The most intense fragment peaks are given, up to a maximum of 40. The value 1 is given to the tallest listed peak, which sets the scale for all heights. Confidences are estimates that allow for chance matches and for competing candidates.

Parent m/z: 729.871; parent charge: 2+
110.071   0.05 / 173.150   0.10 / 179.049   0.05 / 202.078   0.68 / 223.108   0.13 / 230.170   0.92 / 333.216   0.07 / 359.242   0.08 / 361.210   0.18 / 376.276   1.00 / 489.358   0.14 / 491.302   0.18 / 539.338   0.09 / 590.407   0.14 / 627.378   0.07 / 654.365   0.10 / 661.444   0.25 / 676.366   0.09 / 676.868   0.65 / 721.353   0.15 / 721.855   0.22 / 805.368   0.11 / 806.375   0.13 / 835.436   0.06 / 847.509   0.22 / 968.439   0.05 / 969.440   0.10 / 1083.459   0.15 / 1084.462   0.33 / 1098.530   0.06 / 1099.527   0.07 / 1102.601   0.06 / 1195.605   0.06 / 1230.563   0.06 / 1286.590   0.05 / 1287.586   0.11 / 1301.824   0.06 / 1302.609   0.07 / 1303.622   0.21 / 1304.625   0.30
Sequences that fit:
#1 (tmt)-MNNSEYN(deam)K(tmt) [0.98]
Chemical formula: C56[13C]8H101N13[15N]2O21S
Intensity explained: 43%
Bonds covered: 4 of 7
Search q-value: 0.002
Measured neutral mass: 1457.727 Da
Order not fixed by the main ion series: N2-E5
Assignments:
  376.276 y1
  230.170 cleaved tag
  721.855 parent-NH3 2+ isotope
  361.210 b1
  491.302 y2
  1083.459 b7
  721.353 parent-NH3 2+
  805.368 b5
  654.365 y3
  1099.527 y7 isotope
  333.216 a1
  1098.530 y7
  968.439 b6

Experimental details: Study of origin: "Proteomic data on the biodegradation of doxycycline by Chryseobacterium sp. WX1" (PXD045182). In terms of species, the sample is from Chryseobacterium sp. P567. Sample details: strain: WX1; material: cells; time: 24 h; medium: doxycycline degradation medium. The proteins had been digested by trypsin. Instrument used: Orbitrap Exploris 480. Fragmentation used: HCD.